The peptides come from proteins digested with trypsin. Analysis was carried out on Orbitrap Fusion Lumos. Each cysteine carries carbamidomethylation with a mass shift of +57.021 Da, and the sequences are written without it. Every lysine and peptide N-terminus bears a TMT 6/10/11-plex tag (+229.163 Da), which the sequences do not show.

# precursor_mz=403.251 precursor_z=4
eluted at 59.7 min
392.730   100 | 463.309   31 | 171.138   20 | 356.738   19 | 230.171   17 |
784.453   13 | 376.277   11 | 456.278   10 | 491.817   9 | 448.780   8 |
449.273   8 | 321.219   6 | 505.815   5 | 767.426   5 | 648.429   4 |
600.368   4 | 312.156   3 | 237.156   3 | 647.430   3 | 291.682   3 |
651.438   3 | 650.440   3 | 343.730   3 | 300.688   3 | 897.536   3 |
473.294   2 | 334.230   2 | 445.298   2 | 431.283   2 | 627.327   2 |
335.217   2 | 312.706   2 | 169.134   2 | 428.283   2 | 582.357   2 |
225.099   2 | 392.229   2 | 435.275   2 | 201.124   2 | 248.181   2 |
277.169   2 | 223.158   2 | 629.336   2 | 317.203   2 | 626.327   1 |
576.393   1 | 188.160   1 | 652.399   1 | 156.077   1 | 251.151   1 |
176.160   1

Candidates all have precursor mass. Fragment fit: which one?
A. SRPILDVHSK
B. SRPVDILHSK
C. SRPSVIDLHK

Option: B; peptide: SRPVDILHSK.

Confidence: high
Interpreted peaks:
int LH-CO: 223.16
int HS: 225.10
tag ion: 230.17
b2 2+: 237.16
int LH: 251.15
b3-NH3 2+: 277.17
y3-H2O 2+: 291.68
y3 2+: 300.69
int PVD: 312.16
b1: 317.20
b4 2+: 335.22
y1: 376.28
b5 2+: 392.73
y2-H2O: 445.30
b6 2+: 449.27
b2-NH3: 456.28
y2: 463.31
b7 2+: 505.82
y3-H2O: 582.36
y3: 600.37
b4-NH3: 652.40
b5-NH3: 767.43
b5: 784.45
b6: 897.54